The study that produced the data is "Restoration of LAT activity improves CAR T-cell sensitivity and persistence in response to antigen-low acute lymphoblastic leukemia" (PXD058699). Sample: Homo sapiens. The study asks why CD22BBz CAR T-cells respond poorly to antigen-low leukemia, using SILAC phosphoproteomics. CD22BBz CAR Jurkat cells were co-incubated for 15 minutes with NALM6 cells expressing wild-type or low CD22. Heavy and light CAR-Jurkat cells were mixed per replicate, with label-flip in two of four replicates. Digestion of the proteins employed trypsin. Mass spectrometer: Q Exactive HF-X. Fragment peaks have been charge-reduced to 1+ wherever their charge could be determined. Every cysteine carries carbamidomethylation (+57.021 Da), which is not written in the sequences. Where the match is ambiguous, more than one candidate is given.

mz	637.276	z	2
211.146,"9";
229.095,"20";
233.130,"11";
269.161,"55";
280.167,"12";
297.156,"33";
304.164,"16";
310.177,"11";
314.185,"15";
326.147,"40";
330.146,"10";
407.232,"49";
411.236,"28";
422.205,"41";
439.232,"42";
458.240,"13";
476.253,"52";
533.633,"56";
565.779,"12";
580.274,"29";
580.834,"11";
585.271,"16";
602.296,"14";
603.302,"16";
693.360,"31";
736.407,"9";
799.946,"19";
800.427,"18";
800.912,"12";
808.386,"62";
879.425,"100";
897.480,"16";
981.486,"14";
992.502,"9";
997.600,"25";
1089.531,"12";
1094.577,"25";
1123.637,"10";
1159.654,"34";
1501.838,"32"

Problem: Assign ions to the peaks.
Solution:
y2	304.164
y4	580.274
y5	693.360
y6	808.386
y7	879.425
y8	992.502
b3-H3PO4	297.156

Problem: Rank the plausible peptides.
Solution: NS(+79.97)LADIFEER
Confidence in the match: 99%

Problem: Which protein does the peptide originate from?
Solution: Microtubule-actin cross-linking factor 1, isoforms 6/7 (MACF1, O94854), residues 355 to 364.

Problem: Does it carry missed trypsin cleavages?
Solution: Missed sites: 0.